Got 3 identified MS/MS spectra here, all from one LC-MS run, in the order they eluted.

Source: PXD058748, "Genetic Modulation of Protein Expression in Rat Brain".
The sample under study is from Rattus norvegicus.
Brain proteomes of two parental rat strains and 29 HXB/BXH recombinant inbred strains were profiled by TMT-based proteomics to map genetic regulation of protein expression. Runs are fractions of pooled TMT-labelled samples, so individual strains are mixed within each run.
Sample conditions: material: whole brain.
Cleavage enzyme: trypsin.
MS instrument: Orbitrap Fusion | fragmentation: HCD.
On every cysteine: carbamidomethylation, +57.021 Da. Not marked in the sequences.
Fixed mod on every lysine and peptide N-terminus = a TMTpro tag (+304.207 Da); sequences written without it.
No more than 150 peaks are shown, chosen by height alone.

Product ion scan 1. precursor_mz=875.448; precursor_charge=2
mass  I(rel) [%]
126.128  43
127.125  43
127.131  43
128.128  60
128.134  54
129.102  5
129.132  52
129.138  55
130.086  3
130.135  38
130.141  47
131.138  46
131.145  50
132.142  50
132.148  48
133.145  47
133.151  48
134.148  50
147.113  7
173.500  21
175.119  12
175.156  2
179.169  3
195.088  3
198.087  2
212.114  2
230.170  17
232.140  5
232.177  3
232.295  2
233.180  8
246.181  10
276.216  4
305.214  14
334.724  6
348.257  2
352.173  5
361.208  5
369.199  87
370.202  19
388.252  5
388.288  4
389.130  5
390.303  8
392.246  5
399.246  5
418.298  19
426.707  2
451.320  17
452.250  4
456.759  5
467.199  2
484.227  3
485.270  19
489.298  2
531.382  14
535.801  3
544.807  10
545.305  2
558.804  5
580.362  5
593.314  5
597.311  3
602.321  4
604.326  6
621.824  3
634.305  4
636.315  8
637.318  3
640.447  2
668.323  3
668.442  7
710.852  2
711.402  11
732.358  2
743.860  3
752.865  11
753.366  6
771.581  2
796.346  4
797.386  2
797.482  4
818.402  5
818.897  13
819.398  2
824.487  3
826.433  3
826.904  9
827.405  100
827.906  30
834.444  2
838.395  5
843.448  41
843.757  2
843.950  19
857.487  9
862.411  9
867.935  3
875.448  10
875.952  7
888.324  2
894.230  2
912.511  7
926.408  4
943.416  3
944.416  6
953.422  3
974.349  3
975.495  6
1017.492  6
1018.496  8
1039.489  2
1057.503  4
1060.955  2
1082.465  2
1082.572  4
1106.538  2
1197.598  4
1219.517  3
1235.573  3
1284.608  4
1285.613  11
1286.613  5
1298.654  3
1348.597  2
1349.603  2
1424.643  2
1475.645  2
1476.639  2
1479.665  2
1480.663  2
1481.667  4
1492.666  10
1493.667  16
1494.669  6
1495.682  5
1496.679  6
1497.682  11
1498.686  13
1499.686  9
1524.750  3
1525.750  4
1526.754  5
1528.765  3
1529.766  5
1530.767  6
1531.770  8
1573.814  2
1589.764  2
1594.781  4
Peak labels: y1 +K = 451.320 | y2 +E = 580.362 | y3 +M = 711.402 | y4 +I = 824.487 | y6 +EE = 1082.572 | y7 +D = 1197.598 | y8 +T = 1298.654 | b1 +M[Oxidation] = 452.250 | b3 +TD = 668.323 | b5 +EE = 926.408 | b6 +I = 1039.489 | b2-CH4SO = 489.298 | b3-CH4SO = 604.326 | b5-CH4SO = 862.411 | b6-CH4SO = 975.495 | b7-CH4SO = 1106.538 | b8-CH4SO = 1235.573 | prec-CH4SO²⁺ = 843.448 | prec²⁺ = 875.448 | cleaved tag = 305.214 | reporter ion = 126.128 | reporter ion = 127.125 | reporter ion = 127.131 | reporter ion = 128.128 | reporter ion = 128.134 | reporter ion = 129.132 | reporter ion = 129.138 | reporter ion = 130.135 | reporter ion = 130.141 | reporter ion = 131.138 | reporter ion = 131.145 | reporter ion = 132.142 | reporter ion = 132.148 | reporter ion = 133.145 | reporter ion = 133.151 | reporter ion = 134.148 | prec-CH4SO²⁺ isotope = 843.950 | prec²⁺ isotope = 875.952
Top candidate: M[Oxidation]TDEEIMEK
Match confidence: probable, 90%
Other contenders: none
Mods: oxidation on M1
Elemental formula: C61[13C]14H126N12[15N]4O26S2
Cleavages seen: 7 of 8

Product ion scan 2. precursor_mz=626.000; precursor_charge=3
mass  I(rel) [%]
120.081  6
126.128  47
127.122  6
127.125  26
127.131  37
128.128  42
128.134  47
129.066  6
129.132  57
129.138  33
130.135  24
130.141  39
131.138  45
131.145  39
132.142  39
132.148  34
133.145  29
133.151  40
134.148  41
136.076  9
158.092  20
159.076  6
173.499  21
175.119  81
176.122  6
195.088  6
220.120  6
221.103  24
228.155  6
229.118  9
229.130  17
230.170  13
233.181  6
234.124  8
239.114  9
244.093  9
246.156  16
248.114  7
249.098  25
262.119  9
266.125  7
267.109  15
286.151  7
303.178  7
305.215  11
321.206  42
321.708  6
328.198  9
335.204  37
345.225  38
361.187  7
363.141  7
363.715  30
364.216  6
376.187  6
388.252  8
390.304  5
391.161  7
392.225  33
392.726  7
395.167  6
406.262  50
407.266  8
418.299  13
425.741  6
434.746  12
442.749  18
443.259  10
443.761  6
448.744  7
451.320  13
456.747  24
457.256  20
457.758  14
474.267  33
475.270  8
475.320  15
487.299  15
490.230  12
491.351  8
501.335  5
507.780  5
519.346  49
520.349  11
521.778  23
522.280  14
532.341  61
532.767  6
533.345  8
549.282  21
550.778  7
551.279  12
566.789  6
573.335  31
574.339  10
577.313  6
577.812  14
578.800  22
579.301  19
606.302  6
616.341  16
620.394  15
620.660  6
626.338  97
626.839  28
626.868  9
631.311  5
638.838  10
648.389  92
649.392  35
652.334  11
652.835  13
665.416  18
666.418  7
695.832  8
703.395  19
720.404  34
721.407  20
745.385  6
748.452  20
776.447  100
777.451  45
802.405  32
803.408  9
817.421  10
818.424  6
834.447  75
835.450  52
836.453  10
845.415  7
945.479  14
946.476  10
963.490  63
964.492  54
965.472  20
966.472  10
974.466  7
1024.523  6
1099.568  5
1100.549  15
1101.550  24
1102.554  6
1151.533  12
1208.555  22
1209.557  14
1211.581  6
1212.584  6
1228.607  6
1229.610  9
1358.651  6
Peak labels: y1 +R = 175.119 | y2 +A = 246.156 | y3 +V = 345.225 | y4 +E = 474.267 | y5 +V = 573.335 | y6 +F = 720.404 | y7 +N = 834.447 | y8 +E = 963.490 | y9 +H = 1100.549 | y9²⁺ = 550.778 | y10 +Q = 1228.607 | b1 +T = 406.262 | b2 +L = 519.346 | b3 +E = 648.389 | b4 +Q = 776.447 | b5²⁺ +H = 457.256 | b6²⁺ +E = 521.778 | b7²⁺ +N = 578.800 | b8²⁺ +F = 652.334 | y1-NH3 = 158.092 | y2-NH3 = 229.130 | y3-NH3 = 328.198 | y7-NH3 = 817.421 | y8-H2O = 945.479 | y10-NH3 = 1211.581 | b2-H2O = 501.335 | b5-NH3²⁺ = 448.744 | a2 = 491.351 | a3 = 620.394 | a4 = 748.452 | int(VE) = 229.118 | int(NF-CO) = 234.124 | int(HE-CO) = 239.114 | int(EN) = 244.093 | int(HE-H2O) = 249.098 | int(NF) = 262.119 | int(QH) = 266.125 | int(HE) = 267.109 | int(NFV) = 361.187 | int(FVE) = 376.187 | int(ENF) = 391.161 | int(EQH) = 395.167 | int(ENFV) = 490.230 | immonium F = 120.081 | cleaved tag = 305.215 | reporter ion = 126.128 | reporter ion = 127.122 | reporter ion = 127.125 | reporter ion = 127.131 | reporter ion = 128.128 | reporter ion = 128.134 | reporter ion = 129.132 | reporter ion = 129.138 | reporter ion = 130.135 | reporter ion = 130.141 | reporter ion = 131.138 | reporter ion = 131.145 | reporter ion = 132.142 | reporter ion = 132.148 | reporter ion = 133.145 | reporter ion = 133.151 | reporter ion = 134.148 | y1 isotope = 176.122 | b1 isotope = 407.266 | b5²⁺ isotope = 457.758 | y4 isotope = 475.270 | b2 isotope = 520.349 | b6²⁺ isotope = 522.280 | y5 isotope = 574.339 | b7²⁺ isotope = 579.301 | b3 isotope = 649.392 | b8²⁺ isotope = 652.835 | y6 isotope = 721.407 | b4 isotope = 777.451 | y7-NH3 isotope = 818.424 | y7 isotope = 835.450 | y7 2nd isotope = 836.453 | y8-H2O isotope = 946.476 | y8 isotope = 964.492 | y10-NH3 isotope = 1212.584 | y10 isotope = 1229.610
Top candidate: TLEQHENFVEVAR
Match confidence: confident, 99%
Other contenders: none
Mods: only the fixed ones
Elemental formula: C76[13C]7H131N21[15N]2O26
Cleavages seen: 12 of 12
Probable second peptide in the scan: IGGHGGEYGEEALQR, 3+, precursor 626.32. Ions: y2 = 303.178 | b2 = 475.320 | y4 = 487.299 | b3 = 532.341 | y5 = 616.341 | y6 = 745.385 | y7 = 802.405 | y8 = 965.472 | y10 = 1151.533 | y11 = 1208.555

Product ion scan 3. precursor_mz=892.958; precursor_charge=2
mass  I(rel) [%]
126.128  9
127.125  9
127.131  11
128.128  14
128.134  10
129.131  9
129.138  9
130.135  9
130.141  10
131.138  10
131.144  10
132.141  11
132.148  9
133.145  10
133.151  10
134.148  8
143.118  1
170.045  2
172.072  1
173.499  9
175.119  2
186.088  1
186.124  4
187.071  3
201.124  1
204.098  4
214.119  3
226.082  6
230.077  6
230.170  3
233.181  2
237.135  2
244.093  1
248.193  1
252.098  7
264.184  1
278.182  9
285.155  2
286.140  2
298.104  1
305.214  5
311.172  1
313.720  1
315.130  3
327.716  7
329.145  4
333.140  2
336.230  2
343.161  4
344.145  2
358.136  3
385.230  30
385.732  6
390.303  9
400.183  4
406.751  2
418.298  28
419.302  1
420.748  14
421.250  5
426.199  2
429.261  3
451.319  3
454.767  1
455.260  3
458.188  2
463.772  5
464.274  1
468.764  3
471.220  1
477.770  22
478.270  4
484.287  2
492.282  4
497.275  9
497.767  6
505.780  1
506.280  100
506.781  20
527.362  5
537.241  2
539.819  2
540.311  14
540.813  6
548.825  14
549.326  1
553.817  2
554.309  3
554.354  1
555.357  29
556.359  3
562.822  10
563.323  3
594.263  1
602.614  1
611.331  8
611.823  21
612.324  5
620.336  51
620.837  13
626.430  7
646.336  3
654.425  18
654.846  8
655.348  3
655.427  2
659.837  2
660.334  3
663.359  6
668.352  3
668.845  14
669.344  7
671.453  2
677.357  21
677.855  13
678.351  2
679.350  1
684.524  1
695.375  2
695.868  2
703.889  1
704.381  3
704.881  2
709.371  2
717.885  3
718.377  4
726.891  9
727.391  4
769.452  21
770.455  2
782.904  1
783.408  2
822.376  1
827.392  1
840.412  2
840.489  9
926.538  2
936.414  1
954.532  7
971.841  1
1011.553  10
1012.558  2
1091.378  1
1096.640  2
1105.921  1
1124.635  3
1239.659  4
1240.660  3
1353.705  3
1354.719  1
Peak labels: y2 +NA = 204.098 | y3 +E = 333.140 | b1 +I = 418.298 | b2 +H = 555.357 | b3 +V = 654.425 | b4 +D = 769.452 | b5 +A = 840.489 | b6 +N = 954.532 | b7 +G = 1011.553 | b7²⁺ = 506.280 | b8 +I = 1124.635 | b8²⁺ = 562.822 | b9 +D = 1239.659 | b9²⁺ = 620.336 | b10 +N = 1353.705 | b10²⁺ = 677.357 | b11²⁺ +V = 726.891 | y2-H2O = 186.088 | y2-NH3 = 187.071 | y3-H2O = 315.130 | b7-H2O²⁺ = 497.275 | b7-NH3²⁺ = 497.767 | b8-H2O²⁺ = 553.817 | b8-NH3²⁺ = 554.309 | b9-H2O²⁺ = 611.331 | b9-NH3²⁺ = 611.823 | b10-H2O²⁺ = 668.352 | b10-NH3²⁺ = 668.845 | b11-H2O²⁺ = 717.885 | b11-NH3²⁺ = 718.377 | b12-NH3²⁺ = 782.904 | a1 = 390.303 | a2 = 527.362 | a3 = 626.430 | a6 = 926.538 | a8 = 1096.640 | int(NG) = 172.072 | int(NV-CO) = 186.124 | int(NV) = 214.119 | int(EN-H2O) = 226.082 | int(DN) = 230.077 | int(HV) = 237.135 | int(EN) = 244.093 | int(NGI) = 285.155 | int(VDA) = 286.140 | int(DNV) = 329.145 | int(IDN) = 343.161 | int(DANG) = 358.136 | int(VDAN) = 400.183 | int(DNVE) = 458.188 | cleaved tag = 305.214 | reporter ion = 126.128 | reporter ion = 127.125 | reporter ion = 127.131 | reporter ion = 128.128 | reporter ion = 128.134 | reporter ion = 129.131 | reporter ion = 129.138 | reporter ion = 130.135 | reporter ion = 130.141 | reporter ion = 131.138 | reporter ion = 131.144 | reporter ion = 132.141 | reporter ion = 132.148 | reporter ion = 133.145 | reporter ion = 133.151 | reporter ion = 134.148 | b1 isotope = 419.302 | b7²⁺ isotope = 506.781 | b2 isotope = 556.359 | b8²⁺ isotope = 563.323 | b9-NH3²⁺ isotope = 612.324 | b9²⁺ isotope = 620.837 | b3 isotope = 655.427 | b10-NH3²⁺ isotope = 669.344 | b10²⁺ isotope = 677.855 | b10²⁺ 2nd isotope = 678.351 | b11²⁺ isotope = 727.391 | b4 isotope = 770.455 | b12-NH3²⁺ isotope = 783.408 | b7 isotope = 1012.558 | b9 isotope = 1240.660 | b10 isotope = 1354.719
Top candidate: IHVDANGIDNVENA
Match confidence: confident, 99%
Other contenders: none
Mods: only the fixed ones
Elemental formula: C69[13C]7H122N20[15N]2O27
Cleavages seen: 12 of 13